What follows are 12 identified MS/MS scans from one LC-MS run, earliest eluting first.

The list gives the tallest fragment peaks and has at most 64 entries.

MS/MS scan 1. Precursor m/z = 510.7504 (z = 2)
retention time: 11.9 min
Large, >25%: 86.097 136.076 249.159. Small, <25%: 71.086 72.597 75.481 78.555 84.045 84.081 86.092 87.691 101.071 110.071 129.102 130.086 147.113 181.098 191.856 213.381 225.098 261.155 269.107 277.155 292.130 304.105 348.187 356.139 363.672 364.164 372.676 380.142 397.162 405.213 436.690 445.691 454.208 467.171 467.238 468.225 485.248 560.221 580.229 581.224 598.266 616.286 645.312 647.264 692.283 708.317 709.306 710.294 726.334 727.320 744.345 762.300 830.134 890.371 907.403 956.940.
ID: IYQMHSNK (99%)
PTMs: none; Elemental formula: C44H69N13O13S; Monoisotopic mass: 1019.4859 Da; Precursor error: +0.4 ppm; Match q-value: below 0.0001; Residues whose order the peaks leave open: none
Annotated peaks:
* 84.045 = Imm-Q-NH3
* 84.081 = Imm-K-NH3
* 86.097 = Imm-L/I
* 101.071 = Imm-Q
* 110.071 = Imm-H
* 129.102 = y1-H2O
* 130.086 = y1-NH3
* 136.076 = Imm-Y
* 147.113 = y1
* 225.098 = int HS
* 249.159 = a2
* 261.155 = y2
* 269.107 = int MH
* 277.155 = b2
* 292.130 = int YQ
* 348.187 = y3
* 356.139 = int MHS
* 363.672 = y6-H2O(2+)
* 364.164 = y6-NH3(2+)
* 372.676 = y6(2+)
* 397.162 = int QMH
* 405.213 = b3
* 445.691 = y7-NH3(2+)
* 454.208 = y7(2+)
* 467.238 = y4-H2O
* 485.248 = y4
* 616.286 = y5
* 726.334 = y6-H2O
* 727.320 = y6-NH3
* 744.345 = y6
* 907.403 = y7

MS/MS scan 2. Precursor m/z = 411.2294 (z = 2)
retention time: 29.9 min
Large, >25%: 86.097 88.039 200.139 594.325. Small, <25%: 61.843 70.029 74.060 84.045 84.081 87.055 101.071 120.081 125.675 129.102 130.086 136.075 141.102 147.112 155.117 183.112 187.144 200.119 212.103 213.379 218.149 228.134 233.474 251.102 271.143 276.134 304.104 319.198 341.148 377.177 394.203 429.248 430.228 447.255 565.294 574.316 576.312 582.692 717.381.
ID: NLFQTAK (99%)
PTMs: none; Elemental formula: C37H60N10O11; Monoisotopic mass: 820.4443 Da; Precursor error: -0.1 ppm; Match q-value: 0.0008; Residues whose order the peaks leave open: N1-L2
Annotated peaks:
* 74.060 = Imm-T
* 84.045 = Imm-Q-NH3
* 84.081 = Imm-K-NH3
* 86.097 = Imm-L/I
* 87.055 = a1
* 101.071 = Imm-Q
* 120.081 = Imm-F
* 129.102 = y1-H2O
* 130.086 = y1-NH3
* 147.112 = y1
* 200.139 = a2
* 218.149 = y2
* 228.134 = b2
* 276.134 = int FQ
* 319.198 = y3
* 429.248 = y4-H2O
* 430.228 = y4-NH3
* 447.255 = y4
* 576.312 = y5-H2O
* 594.325 = y5

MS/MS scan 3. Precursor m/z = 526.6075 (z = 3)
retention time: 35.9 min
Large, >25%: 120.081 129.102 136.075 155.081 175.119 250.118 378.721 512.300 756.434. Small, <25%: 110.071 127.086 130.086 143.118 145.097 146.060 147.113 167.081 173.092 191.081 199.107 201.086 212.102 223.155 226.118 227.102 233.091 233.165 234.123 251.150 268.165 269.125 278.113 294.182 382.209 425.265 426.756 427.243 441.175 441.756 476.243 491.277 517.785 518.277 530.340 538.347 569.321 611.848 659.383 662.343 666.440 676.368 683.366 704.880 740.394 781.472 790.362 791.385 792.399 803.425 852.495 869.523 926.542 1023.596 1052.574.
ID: NYYNPGLPEVQKR (99%)
PTMs: none; Elemental formula: C71H108N20O21; Monoisotopic mass: 1576.7998 Da; Precursor error: +0.6 ppm; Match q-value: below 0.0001; Residues whose order the peaks leave open: N1-Y2, V10-K12
Annotated peaks:
* 127.086 = int PG-CO
* 136.075 = Imm-Y
* 155.081 = int PG
* 175.119 = y1
* 199.107 = int PE-CO
* 212.102 = int NP
* 227.102 = int PE
* 250.118 = a2
* 268.165 = int PGL
* 269.125 = int NPG
* 278.113 = b2
* 378.721 = y6(2+)
* 382.209 = int NPGL
* 441.175 = b3
* 512.300 = y9(2+)
* 530.340 = y4
* 569.321 = y10(2+)
* 659.383 = y5
* 756.434 = y6
* 852.495 = y7-NH3
* 869.523 = y7
* 926.542 = y8
* 1023.596 = y9

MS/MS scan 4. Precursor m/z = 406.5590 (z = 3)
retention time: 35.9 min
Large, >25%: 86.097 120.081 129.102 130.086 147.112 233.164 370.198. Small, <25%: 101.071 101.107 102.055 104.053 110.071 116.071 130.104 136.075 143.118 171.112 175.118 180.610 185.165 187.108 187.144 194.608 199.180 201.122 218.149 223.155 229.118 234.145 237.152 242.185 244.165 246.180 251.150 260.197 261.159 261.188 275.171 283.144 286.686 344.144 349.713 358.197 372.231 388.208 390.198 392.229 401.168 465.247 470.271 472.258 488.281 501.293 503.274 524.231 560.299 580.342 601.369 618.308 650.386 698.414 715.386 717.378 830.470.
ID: HLHLVDLDGAK (99%)
PTMs: none; Elemental formula: C54H88N16O16; Monoisotopic mass: 1216.6564 Da; Precursor error: -1.0 ppm; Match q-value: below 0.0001; Residues whose order the peaks leave open: H1-L2
Annotated peaks:
* 86.097 = Imm-L/I
* 101.107 = Imm-K
* 110.071 = Imm-H
* 129.102 = y1-H2O
* 130.086 = y1-NH3
* 130.104 = y1-H2O iso1
* 147.112 = y1
* 194.608 = b3(2+)
* 201.122 = y2-NH3
* 218.149 = y2
* 223.155 = a2
* 229.118 = int DL
* 251.150 = b2
* 275.171 = y3
* 344.144 = int DLD
* 358.197 = b6(2+)
* 370.198 = b3-H2O
* 388.208 = b3
* 390.198 = y4
* 401.168 = int DLDG
* 465.247 = int HLVD
* 472.258 = b8(2+)
* 501.293 = b4
* 618.308 = y6
* 715.386 = b6
* 717.378 = y7

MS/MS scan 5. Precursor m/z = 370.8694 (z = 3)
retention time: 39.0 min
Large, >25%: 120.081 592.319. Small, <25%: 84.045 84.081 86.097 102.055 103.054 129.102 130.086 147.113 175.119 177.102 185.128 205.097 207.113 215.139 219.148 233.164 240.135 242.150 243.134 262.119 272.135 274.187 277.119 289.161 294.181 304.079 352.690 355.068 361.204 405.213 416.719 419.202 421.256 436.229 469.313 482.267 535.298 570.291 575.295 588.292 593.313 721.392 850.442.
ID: FLEKGDFVR (99%)
PTMs: none; Elemental formula: C52H79N13O14; Monoisotopic mass: 1109.5869 Da; Precursor error: -0.5 ppm; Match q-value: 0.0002; Residues whose order the peaks leave open: K4-D6
Annotated peaks:
* 84.045 = Imm-E-H2O
* 84.081 = Imm-K-NH3
* 86.097 = Imm-L/I
* 102.055 = Imm-E
* 120.081 = Imm-F
* 175.119 = y1
* 215.139 = int LE-CO
* 233.164 = a2
* 243.134 = int LE
* 274.187 = y2
* 352.690 = y6-NH3(2+)
* 361.204 = y6(2+)
* 416.719 = y7-H2O(2+)
* 421.256 = y3
* 482.267 = y8(2+)
* 575.295 = y5-H2O
* 721.392 = y6
* 850.442 = y7

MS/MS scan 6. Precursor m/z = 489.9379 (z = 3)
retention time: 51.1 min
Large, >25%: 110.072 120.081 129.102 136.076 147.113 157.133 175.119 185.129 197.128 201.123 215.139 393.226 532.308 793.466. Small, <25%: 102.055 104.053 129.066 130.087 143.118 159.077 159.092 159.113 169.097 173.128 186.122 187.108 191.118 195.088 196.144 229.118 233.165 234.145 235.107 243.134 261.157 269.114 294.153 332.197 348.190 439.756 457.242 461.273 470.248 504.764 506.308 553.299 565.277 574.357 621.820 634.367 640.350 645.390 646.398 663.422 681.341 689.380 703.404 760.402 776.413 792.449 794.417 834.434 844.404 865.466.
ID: HGVVLQMELLNSK (85%) / HGVVIQMELLNSK (15%)
The I/L forms fit the peaks equally well.
PTMs: none; Elemental formula: C64H110N18O19S; Monoisotopic mass: 1466.7915 Da; Precursor error: +0.2 ppm; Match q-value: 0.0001; Residues whose order the peaks leave open: H1-G2
Annotated peaks for the leading candidate:
* 102.055 = Imm-E
* 104.053 = Imm-M
* 110.072 = Imm-H
* 129.102 = y1-H2O
* 130.087 = y1-NH3
* 147.113 = y1
* 195.088 = b2
* 234.145 = y2
* 294.153 = b3
* 348.190 = y3
* 393.226 = b4
* 461.273 = y4
* 506.308 = b5
* 574.357 = y5
* 634.367 = b6
* 703.404 = y6
* 834.434 = y7

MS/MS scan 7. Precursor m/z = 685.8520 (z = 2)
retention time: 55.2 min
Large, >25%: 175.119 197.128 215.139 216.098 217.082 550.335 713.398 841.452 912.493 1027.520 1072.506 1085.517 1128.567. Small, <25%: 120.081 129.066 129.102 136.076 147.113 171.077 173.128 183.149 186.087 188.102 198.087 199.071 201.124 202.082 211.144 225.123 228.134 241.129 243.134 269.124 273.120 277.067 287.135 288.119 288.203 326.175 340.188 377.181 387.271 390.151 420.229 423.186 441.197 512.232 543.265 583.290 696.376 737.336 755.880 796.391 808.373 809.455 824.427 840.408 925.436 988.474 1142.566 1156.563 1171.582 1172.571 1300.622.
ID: ELTDAQYYVLR (99%)
PTMs: none; Elemental formula: C62H95N15O20; Monoisotopic mass: 1369.6878 Da; Precursor error: +1.2 ppm; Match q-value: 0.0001; Residues whose order the peaks leave open: E1-L2
Annotated peaks:
* 136.076 = Imm-Y
* 175.119 = y1
* 199.071 = int TD-H2O
* 215.139 = a2
* 217.082 = int TD
* 225.123 = b2-H2O
* 243.134 = b2
* 288.119 = int TDA
* 288.203 = y2
* 326.175 = b3-H2O
* 387.271 = y3
* 441.197 = b4-H2O
* 512.232 = b5-H2O
* 550.335 = y4
* 696.376 = y5-NH3
* 713.398 = y5
* 824.427 = y6-NH3
* 841.452 = y6
* 912.493 = y7
* 1027.520 = y8
* 1128.567 = y9
Likely co-fragmented peptide: LSNAASPIEVFEYESNKR, 3+, precursor 685.34. Ions: b2 201.124, y6 796.391, y7 925.436, y8 1072.506, y10 1300.622

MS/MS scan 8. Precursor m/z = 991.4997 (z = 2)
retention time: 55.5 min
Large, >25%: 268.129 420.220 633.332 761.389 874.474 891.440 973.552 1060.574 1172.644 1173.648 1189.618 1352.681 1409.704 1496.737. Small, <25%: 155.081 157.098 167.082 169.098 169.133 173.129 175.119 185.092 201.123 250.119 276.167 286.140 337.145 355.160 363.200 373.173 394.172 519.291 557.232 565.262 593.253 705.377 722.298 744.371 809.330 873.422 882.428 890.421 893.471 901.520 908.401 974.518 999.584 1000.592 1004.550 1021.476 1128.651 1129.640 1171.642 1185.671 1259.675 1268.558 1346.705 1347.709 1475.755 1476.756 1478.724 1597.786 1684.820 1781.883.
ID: SLPSTSGYESVLQNVGSTR (99%)
PTMs: none; Elemental formula: C83H136N24O32; Monoisotopic mass: 1980.9752 Da; Precursor error: +4.8 ppm; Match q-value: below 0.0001; Residues whose order the peaks leave open: S1-L2
Annotated peaks:
* 157.098 = int VG
* 167.082 = int PS-H2O
* 173.129 = a2
* 175.119 = y1
* 185.092 = int PS
* 201.123 = b2
* 268.129 = int PST-H2O
* 276.167 = y2
* 286.140 = int PST
* 363.200 = y3
* 373.173 = int PSTS
* 420.220 = y4
* 519.291 = y5
* 633.332 = y6
* 744.371 = y7-NH3
* 761.389 = y7
* 874.474 = y8
* 882.428 = y17-H2O(2+)
* 891.440 = y17(2+)
* 973.552 = y9
* 1060.574 = y10
* 1189.618 = y11
* 1352.681 = y12
* 1409.704 = y13
* 1478.724 = y14-H2O
* 1496.737 = y14
* 1597.786 = y15
* 1684.820 = y16
* 1781.883 = y17

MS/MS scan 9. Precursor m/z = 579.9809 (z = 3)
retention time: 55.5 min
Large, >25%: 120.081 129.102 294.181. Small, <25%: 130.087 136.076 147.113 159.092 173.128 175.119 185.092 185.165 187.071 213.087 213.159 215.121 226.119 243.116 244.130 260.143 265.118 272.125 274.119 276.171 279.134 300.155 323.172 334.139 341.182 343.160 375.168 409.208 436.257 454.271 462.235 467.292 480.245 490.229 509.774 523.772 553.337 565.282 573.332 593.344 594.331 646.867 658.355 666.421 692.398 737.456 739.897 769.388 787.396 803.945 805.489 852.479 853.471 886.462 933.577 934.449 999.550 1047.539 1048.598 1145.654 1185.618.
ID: MKDAFPDKLVLADFK (99%)
PTMs: none; Elemental formula: C81H128N18O22S; Monoisotopic mass: 1736.9171 Da; Precursor error: +2.2 ppm; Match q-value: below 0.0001; Residues whose order the peaks leave open: V10-L11
Annotated peaks:
* 120.081 = Imm-F
* 129.102 = y1-H2O
* 130.087 = y1-NH3
* 147.113 = y1
* 185.092 = int PD-CO
* 185.165 = int LV-CO
* 187.071 = int DA
* 213.087 = int PD
* 213.159 = int LV
* 243.116 = b2-NH3
* 244.130 = int KD
* 260.143 = b2
* 276.171 = y2-H2O
* 294.181 = y2
* 300.155 = int LAD
* 334.139 = int DAF
* 341.182 = int PDK
* 375.168 = b3
* 409.208 = y3
* 462.235 = y4-H2O
* 467.292 = y8(2+)
* 480.245 = y4
* 523.772 = b9(2+)
* 553.337 = int PDKLV
* 573.332 = y10(2+)
* 646.867 = y11(2+)
* 666.421 = int PDKLVL
* 692.398 = y6
* 739.897 = y13(2+)
* 803.945 = y14(2+)
* 805.489 = y7
* 933.577 = y8
* 1048.598 = y9
* 1145.654 = y10

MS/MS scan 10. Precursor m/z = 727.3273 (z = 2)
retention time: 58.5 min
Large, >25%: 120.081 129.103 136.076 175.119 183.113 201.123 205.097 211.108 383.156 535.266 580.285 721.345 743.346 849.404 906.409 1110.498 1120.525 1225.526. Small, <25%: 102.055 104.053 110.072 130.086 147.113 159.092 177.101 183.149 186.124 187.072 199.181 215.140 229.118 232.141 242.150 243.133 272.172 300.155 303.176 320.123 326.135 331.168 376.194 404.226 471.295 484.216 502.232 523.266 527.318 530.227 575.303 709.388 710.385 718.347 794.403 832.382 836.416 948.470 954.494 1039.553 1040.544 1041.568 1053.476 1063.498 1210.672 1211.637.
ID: FGEGDVQWMTAGR (99%)
PTMs: none; Elemental formula: C63H92N18O20S; Monoisotopic mass: 1452.6456 Da; Precursor error: -3.8 ppm; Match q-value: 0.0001; Residues whose order the peaks leave open: F1-G2
Annotated peaks:
* 102.055 = Imm-E
* 104.053 = Imm-M
* 120.081 = Imm-F
* 159.092 = Imm-W
* 175.119 = y1
* 177.101 = a2
* 205.097 = b2
* 232.141 = y2
* 303.176 = y3
* 404.226 = y4
* 535.266 = y5
* 721.345 = y6
* 832.382 = y7-NH3
* 849.404 = y7
* 948.470 = y8
* 1063.498 = y9
* 1120.525 = y10
Likely co-fragmented peptide: EVDGFYYGFSNR, 2+, precursor 727.32. Ions: b2 229.118, y3 376.194, y4 523.266, y5 580.285, y6 743.346, y7 906.409, y8 1053.476, y9 1110.498, y10 1225.526

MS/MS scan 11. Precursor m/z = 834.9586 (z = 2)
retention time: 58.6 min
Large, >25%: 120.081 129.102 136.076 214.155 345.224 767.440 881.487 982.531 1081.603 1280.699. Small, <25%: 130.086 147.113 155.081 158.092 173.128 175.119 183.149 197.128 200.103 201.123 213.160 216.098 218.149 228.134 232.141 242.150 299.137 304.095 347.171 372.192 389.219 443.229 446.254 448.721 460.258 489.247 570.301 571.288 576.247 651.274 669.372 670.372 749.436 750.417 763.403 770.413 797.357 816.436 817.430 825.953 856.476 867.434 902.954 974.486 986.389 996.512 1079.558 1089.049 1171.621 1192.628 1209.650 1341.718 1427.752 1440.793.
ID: QLFAQVTNPPLDGIR (99%)
PTMs: none; Elemental formula: C75H121N21O22; Monoisotopic mass: 1667.8995 Da; Precursor error: +1.9 ppm; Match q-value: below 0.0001; Residues whose order the peaks leave open: Q1-L2, P9-L11, G13-I14
Annotated peaks:
* 120.081 = Imm-F
* 158.092 = y1-NH3
* 173.128 = int VT-CO
* 175.119 = y1
* 200.103 = int AQ
* 201.123 = int VT
* 214.155 = a2
* 216.098 = int TN
* 228.134 = int QV
* 242.150 = b2
* 345.224 = y3
* 347.171 = int FAQ
* 372.192 = b3-NH3
* 389.219 = b3
* 443.229 = b4-NH3
* 460.258 = b4
* 570.301 = b5-H2O
* 571.288 = b5-NH3
* 669.372 = b6-H2O
* 749.436 = y7-H2O
* 750.417 = y7-NH3
* 767.440 = y7
* 770.413 = b7-H2O
* 825.953 = parent-H2O(2+)
* 881.487 = y8
* 982.531 = y9
* 1079.558 = b10-NH3
* 1081.603 = y10
* 1192.628 = b11-NH3
* 1209.650 = b11
* 1280.699 = y12
* 1427.752 = y13
Likely co-fragmented peptide: KVVGIESVPEAILDAK, 2+, precursor 834.49. Ions: y1 147.113, y2 218.149, y8 856.476, y11 1171.621, y13 1341.718, y14 1440.793

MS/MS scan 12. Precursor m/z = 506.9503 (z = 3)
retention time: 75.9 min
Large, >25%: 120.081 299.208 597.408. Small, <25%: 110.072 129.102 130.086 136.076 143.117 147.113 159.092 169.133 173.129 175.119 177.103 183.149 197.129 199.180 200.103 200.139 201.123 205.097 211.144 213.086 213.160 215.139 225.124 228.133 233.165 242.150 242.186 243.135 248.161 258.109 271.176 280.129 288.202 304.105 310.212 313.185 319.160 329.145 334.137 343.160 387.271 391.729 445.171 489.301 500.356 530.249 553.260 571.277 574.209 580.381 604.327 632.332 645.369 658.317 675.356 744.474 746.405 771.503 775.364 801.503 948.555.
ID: EIAQEFGFPLVIR (99%)
PTMs: none; Elemental formula: C72H111N17O19; Monoisotopic mass: 1517.8242 Da; Precursor error: +3.2 ppm; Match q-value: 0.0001; Residues whose order the peaks leave open: E1-I2, A3-E5
Annotated peaks:
* 120.081 = Imm-F
* 175.119 = y1
* 177.103 = int FG-CO
* 183.149 = int PL-CO
* 200.103 = int AQ
* 205.097 = int FG
* 211.144 = int PL
* 213.160 = int LV
* 215.139 = a2
* 225.124 = b2-H2O
* 243.135 = b2
* 258.109 = int QE
* 271.176 = y2-NH3
* 288.202 = y2
* 299.208 = y5(2+)
* 310.212 = int PLV
* 313.185 = int IAQ
* 329.145 = int AQE
* 334.137 = int EFG
* 387.271 = y3
* 500.356 = y4
* 553.260 = b5-H2O
* 571.277 = b5
* 580.381 = y5-NH3
* 597.408 = y5
* 744.474 = y6
* 775.364 = b7
* 801.503 = y7

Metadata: Species: Maribacter sp. MAR_2009_72. Conditions of this sample: strain: MAR_2009_72 (DSM 29384); material: cells; medium: HaHa_100V with 0.3 g/L casamino acids; treatment: galactose; dose: 2 g/L; time: harvest at OD600 0.25. The digestion used trypsin. Recorded with HCD fragmentation (instrument: Q Exactive HF).